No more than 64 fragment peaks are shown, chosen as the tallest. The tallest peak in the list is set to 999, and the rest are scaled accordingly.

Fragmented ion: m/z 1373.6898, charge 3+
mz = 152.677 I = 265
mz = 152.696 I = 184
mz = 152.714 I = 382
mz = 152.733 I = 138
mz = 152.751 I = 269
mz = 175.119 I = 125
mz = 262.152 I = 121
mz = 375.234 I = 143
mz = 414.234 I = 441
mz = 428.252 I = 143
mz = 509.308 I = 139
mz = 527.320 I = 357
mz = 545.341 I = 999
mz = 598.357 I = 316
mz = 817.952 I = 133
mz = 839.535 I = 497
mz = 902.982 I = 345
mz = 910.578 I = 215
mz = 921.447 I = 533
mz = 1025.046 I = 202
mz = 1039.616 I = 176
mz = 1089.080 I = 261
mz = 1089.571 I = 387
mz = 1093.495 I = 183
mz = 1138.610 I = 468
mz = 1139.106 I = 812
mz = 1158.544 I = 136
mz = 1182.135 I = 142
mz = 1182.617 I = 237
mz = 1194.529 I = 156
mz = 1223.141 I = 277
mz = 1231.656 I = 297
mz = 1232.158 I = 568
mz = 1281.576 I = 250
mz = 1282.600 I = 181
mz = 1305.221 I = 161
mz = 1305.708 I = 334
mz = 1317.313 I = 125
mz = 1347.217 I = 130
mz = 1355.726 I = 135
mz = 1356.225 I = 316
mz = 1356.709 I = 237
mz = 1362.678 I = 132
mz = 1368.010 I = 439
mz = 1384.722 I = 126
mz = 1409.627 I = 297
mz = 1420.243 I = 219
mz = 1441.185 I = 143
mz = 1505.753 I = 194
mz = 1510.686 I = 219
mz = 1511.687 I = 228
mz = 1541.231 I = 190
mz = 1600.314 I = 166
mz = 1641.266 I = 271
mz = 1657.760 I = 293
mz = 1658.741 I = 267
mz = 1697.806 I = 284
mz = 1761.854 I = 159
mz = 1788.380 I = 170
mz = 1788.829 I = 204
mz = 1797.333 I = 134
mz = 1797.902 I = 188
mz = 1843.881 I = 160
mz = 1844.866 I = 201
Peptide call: AVTAALAKIAEAEHEKGNPFQVSVFTGASTGDSC(+71.04)DGILSR (70%)
Labelled peaks:
175.119,y1
262.152,y2
375.234,y3
414.234,b5
509.308,b6-H2O
527.320,b6
545.341,y5
598.357,b7
839.535,b9
902.982,b18^2
910.578,b10
921.447,y8
1025.046,b20^2
1039.616,b11
1089.080,b21^2
1093.495,y10
1138.610,b22^2
1139.106,b22^2 iso1
1182.135,b23^2
1194.529,y11
1223.141,b24-NH3^2
1231.656,b24^2
1232.158,b24^2 iso1
1281.576,y12
1347.217,b26-NH3^2
1355.726,b26^2
1356.225,b26^2 iso1
1368.010,precursor-NH3^3
1409.627,y14
1510.686,y15
1511.687,y15 iso1
1657.760,y16
1788.380,y34-NH3^2

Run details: This one is from Akkermansia muciniphila ATCC BAA-835. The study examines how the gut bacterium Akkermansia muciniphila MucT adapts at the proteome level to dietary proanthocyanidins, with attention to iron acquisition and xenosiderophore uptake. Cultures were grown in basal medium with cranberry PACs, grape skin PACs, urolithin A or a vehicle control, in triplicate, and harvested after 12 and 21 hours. Conditions of this sample: strain: MucT (ATCC BAA-835); material: cells; medium: basal medium; treatment: vehicle control; time: 21 h. Enzymatic digestion was performed using trypsin. Acquired on Orbitrap Exploris 480 with HCD.